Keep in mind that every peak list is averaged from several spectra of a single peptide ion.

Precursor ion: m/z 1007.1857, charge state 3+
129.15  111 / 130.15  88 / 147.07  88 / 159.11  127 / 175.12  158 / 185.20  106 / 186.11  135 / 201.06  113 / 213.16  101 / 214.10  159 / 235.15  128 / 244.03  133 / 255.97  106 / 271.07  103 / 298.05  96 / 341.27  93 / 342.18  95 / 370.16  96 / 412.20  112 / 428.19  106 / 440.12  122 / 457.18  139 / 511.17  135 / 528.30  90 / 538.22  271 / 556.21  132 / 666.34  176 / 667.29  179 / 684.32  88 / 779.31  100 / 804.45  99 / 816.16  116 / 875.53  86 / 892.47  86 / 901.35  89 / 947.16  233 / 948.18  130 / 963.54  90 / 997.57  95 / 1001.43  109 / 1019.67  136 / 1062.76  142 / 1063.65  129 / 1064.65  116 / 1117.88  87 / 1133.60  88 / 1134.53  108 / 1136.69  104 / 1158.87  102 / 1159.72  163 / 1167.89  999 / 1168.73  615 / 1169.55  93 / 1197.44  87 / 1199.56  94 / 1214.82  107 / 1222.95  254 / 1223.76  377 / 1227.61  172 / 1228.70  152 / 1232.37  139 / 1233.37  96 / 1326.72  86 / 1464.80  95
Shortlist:
- WGVNVQ[Deamidated]PLSGSPAN[Deamidated]FHVYTALLKPHER - 98%
Modifications: deamidation on Q6 and deamidation on N14 | Chemical formula: C139H207N37O39 | Theoretical neutral mass: 3018.5352 Da | Matched intensity: 40% | Order not shown by the fragments: W1-G2, V3-N4, P7-S9, G10-H16, Y18-T19, P24-E26
Fragment ions: y21²⁺ at 1167.89, y22-H2O²⁺ or b12 at 1223.76, y4 at 538.22, b6-H2O at 667.29, y5 at 666.34, y10 at 1227.61, y1 at 175.12, y10 iso1 at 1228.70, b4 at 457.18, y18²⁺ at 1019.67, b2 at 244.03, b5 at 556.21, W immonium at 159.11, b4-NH3 at 440.12, parent-H2O³⁺ at 1001.43, y8 at 963.54, a5 at 528.30, y11 at 1326.72, y7 at 892.47

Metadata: Sample from Zea mays. Acquired with HCD fragmentation. Fragment m/z values are accurate only to about 0.5.